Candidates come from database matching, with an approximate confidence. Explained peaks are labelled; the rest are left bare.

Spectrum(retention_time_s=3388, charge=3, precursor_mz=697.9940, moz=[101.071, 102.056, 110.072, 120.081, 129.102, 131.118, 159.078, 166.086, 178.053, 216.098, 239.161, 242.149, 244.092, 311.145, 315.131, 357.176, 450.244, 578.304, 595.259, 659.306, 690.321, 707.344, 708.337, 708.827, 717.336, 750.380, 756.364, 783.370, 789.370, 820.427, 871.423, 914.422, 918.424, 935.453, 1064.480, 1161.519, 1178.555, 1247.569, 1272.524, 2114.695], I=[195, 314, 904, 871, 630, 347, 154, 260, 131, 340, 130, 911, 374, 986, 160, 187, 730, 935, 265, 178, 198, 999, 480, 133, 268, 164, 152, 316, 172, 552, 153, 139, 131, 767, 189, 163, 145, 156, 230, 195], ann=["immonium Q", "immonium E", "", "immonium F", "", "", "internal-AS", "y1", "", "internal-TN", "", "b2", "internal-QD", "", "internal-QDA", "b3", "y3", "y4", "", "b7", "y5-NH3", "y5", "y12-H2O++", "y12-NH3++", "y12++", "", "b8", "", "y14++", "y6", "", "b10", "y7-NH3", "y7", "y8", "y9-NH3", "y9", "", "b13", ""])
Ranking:
#1 LQDASSGPGTNEDLEQRQF, 0.99
Formula: C86H134N26O35 | Precursor mass error: +4.6 ppm | Share of listed intensity explained: 70% | Protein: Gastrin (Gast, P48757) | Position in protein: 29-47 | Organism: Mus musculus | Precursor neutral mass: 2090.960 Da | Stretches of unproven order: L1-Q2, A4-S5, S6-G7, G9-T10, R17-Q18

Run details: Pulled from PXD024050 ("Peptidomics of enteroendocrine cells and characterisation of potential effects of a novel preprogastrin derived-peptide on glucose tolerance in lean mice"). Source species: Mus musculus. Was there a digestion step? No, the peptides were measured without protease treatment. The peptides were measured on Q Exactive.